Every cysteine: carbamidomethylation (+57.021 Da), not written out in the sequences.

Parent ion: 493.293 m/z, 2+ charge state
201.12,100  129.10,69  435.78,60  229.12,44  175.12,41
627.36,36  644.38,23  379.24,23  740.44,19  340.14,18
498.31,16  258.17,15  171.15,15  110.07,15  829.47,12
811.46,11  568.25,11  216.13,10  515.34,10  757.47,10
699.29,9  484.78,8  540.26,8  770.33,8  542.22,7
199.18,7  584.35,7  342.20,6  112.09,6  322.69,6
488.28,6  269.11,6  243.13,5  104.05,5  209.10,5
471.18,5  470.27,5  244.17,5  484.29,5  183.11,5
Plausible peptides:
  DLIEAIRR (prob. 75%)
  anything else (prob. 25%)
Observed mass: 984.571 Da
Peak annotations: 201.12 = a2; 435.78 = y7(2+); 229.12 = b2; 175.12 = y1; 627.36 = y5-NH3; 644.38 = y5; 379.24 = y6(2+); 740.44 = y6-NH3; 498.31 = y4-NH3; 258.17 = y4(2+); 811.46 = b7; 515.34 = y4; 757.47 = y6; 484.78 = parent-NH3(2+); 342.20 = b3; 112.09 = immonium R-NH3; 322.69 = y5(2+); 243.13 = int. IE; 470.27 = int. EAIR; 484.29 = parent-H2O(2+)

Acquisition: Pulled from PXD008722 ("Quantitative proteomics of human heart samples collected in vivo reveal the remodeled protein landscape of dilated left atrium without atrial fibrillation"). The sample was obtained from Homo sapiens. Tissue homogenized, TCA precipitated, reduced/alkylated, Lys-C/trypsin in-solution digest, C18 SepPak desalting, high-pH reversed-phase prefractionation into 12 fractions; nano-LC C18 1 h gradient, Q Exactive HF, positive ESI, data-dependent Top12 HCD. Conditions of this sample: material: right atrium biopsy; clinical group: mitral valve regurgitation; fraction: 2. Enzyme: trypsin. MS/MS fragmentation: HCD.